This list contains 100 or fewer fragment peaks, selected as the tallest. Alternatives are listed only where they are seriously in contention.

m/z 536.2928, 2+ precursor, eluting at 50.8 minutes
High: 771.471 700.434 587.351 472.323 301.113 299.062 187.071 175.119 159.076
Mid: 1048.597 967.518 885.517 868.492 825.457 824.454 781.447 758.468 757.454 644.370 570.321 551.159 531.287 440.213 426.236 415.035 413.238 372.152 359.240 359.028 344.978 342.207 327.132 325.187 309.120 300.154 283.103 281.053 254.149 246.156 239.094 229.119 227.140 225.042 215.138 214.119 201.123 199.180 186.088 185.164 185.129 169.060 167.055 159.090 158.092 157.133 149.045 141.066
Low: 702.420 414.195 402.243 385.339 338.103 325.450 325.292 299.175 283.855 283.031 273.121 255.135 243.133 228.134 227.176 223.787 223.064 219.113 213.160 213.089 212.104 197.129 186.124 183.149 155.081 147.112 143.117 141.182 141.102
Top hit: DANAIDLIAR - 99%
PTMs: none; Monoisotopic mass: 1070.5720 Da; Precursor error: -0.9 ppm; Matched intensity: 58%; Bond coverage: 8 of 9; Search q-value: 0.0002; From protein: Protein kinase gsk3 (MMYC01_210487, A0A175VNS8); Location: 288-297; Termini: one end was not made by the enzyme
Marked peaks: 175.12 -> y1, 246.16 -> y2, 359.24 -> y3, 472.32 -> y4, 587.35 -> y5, 700.43 -> y6, 771.47 -> y7, 885.52 -> y8, 187.07 -> b2, 301.11 -> b3, 372.15 -> b4, 158.09 -> y1-NH3, 570.32 -> y5-NH3, 342.21 -> y6-NH3^2, 868.49 -> y8-NH3, 169.06 -> b2-H2O, 283.10 -> b3-H2O, 159.08 -> a2, 273.12 -> a3, 157.13 -> int. AI-CO, 185.13 -> int. AI, 186.09 -> int. AN, 199.18 -> int. LI-CO, 201.12 -> int. ID-CO, 227.18 -> int. LI, 229.12 -> int. ID, 300.15 -> int. AID, 413.24 -> int. AIDL, 414.20 -> int. NAID

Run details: Material from Madurella mycetomatis was analysed. Recorded for this sample: strain: MM55; material: mycelia; treatment: iron limitation; time: 7 days; medium: iron-deplete yeast nitrogen base with glucose and glutamine, pH 6.5; extract: SDS lysate, FASP tryptic digest. The digest was prepared with trypsin. Fragmentation: HCD; instrument: Q Exactive.